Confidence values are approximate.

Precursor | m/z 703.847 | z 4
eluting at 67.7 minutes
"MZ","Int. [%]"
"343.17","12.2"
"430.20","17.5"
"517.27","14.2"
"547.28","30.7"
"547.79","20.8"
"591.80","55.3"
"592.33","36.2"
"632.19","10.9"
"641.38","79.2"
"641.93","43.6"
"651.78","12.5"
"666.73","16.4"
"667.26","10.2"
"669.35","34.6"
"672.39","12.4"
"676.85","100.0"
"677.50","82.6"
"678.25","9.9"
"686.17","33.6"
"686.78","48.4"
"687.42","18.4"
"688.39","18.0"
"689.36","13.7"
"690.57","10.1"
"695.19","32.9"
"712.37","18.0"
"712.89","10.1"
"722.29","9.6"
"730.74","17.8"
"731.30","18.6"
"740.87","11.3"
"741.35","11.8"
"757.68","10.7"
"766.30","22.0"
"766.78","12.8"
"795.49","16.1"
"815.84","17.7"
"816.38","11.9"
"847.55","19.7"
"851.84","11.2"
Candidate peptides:
#1 [TMTpro]-SIADGVTYAVAAGNENTNAGN[Deamidated]SSPAR, 45%
#2 [TMTpro]-SIADGVTYAVAAGNEN[Deamidated]TNAGNSSPAR, 15%
#3 [TMTpro]-SIADGVTYAVAAGN[Deamidated]ENTNAGNSSPAR, 10%
#4 [TMTpro]-SIADGVTYAVAAGNENTN[Deamidated]AGNSSPAR, 10%
Neutral mass: 2811.359 Da
Marked peaks (top candidate): y14^2 at 695.19; y16^2 at 766.30; b6 at 847.55; y15^2 at 730.74; y17^2 at 815.84; y4 at 430.20; y13^2 at 666.73; y5 at 517.27; y7-NH3 at 672.39; y3 at 343.17; b13^2 at 740.87; y18^2 at 851.84; y6 at 632.19

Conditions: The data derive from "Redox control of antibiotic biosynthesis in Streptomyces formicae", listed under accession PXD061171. Sample species: Streptomyces formicae. The peptides come from proteins digested with trypsin. Spectra were acquired by CID fragmentation; the instrument was Orbitrap Eclipse. Low-resolution MS/MS; allow 0.5 m/z on fragment masses.